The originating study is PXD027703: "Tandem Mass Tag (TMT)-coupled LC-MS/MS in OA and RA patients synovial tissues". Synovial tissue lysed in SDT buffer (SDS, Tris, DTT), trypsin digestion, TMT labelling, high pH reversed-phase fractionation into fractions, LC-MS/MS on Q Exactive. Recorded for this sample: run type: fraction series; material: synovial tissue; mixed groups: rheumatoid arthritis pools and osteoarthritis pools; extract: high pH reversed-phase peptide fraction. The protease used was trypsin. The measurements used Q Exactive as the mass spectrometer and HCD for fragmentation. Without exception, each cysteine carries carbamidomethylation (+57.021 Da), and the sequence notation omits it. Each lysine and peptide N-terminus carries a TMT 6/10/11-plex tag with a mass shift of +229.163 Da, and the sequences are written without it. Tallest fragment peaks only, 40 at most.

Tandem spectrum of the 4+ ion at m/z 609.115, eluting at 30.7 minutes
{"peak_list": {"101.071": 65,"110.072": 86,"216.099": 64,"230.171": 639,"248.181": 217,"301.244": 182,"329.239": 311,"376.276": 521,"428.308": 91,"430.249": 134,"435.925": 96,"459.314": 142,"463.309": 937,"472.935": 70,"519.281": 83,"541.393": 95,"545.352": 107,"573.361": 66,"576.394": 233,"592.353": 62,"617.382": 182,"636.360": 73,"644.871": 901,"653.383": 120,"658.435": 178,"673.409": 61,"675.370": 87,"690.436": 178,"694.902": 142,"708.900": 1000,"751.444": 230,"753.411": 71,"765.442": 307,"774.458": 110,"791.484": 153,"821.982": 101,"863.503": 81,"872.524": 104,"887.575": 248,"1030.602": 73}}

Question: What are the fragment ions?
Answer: 376.276 (y(1) +K), 463.309 (y(2) +S), 576.394 (y(3) +L), 690.436 (y(4) +N), 791.484 (y(5) +T), 573.361 (y(8)^2 +QIL), 694.902 (y(10)^2 +QD), 329.239 (b(1) +V), 428.308 (b(2) +V), 541.393 (b(3) +L), 644.871 (b(9)^2), 430.249 (b(9)^3), 708.900 (b(10)^2 +Q), 472.935 (b(10)^3), 765.442 (b(11)^2 +I), 821.982 (b(12)^2 +L), 673.409 (y(4)-NH3), 774.458 (y(5)-NH3), 636.360 (b(9)-NH3^2), 863.503 (b(13)-H2O^2), 301.244 (a(1)), 216.099 (TN internal), 101.071 (immonium Q), 110.072 (immonium H), 230.171 (cleaved tag)

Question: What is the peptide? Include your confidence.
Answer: {"VVLHRPNQDQILTNLSK": "high"}